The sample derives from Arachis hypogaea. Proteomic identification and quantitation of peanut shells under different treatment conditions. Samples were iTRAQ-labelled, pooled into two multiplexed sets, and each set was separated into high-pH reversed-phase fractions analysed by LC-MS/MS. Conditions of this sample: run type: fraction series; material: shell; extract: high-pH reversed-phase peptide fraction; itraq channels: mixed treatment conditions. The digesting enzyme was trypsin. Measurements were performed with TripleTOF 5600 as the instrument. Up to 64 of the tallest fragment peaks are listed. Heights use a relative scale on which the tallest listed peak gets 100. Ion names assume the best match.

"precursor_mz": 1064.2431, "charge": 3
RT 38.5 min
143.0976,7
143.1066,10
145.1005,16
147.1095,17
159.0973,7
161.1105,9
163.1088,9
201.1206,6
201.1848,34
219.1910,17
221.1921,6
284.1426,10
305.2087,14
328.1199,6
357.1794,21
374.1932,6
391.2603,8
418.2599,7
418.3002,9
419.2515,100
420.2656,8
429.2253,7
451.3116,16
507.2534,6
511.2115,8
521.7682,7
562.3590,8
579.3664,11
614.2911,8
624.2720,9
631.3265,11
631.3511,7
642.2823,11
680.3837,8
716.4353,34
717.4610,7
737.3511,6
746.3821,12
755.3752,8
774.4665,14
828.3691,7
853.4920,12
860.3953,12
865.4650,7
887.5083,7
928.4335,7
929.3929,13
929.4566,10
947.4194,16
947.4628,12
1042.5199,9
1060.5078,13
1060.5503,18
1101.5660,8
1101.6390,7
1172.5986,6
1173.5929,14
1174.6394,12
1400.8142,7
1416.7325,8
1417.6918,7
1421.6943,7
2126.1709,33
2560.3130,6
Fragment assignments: 451.3116 y1; 579.3664 y2; 716.4353 y3; 853.4920 y4; 2560.3130 y20; 419.2515 b1; 631.3265 b3; 860.3953 b6; 947.4194 b7; 1060.5078 b8; 1173.5929 b9; 614.2911 b3-NH3; 391.2603 a1; 305.2087 whole tag
Putative IDs:
  [iTRAQ8plex]-NPDDGGSIIQDLQISTMFTHHQK[iTRAQ8plex] - highly likely
Chemical formula: C124[13C]14H220N38[15N]2O44S; Error: +23.1 ppm; Backbone bonds with an ion: 10 of 22; Order not fixed by the main ion series: P2-D3, D4-G6, Q10-T19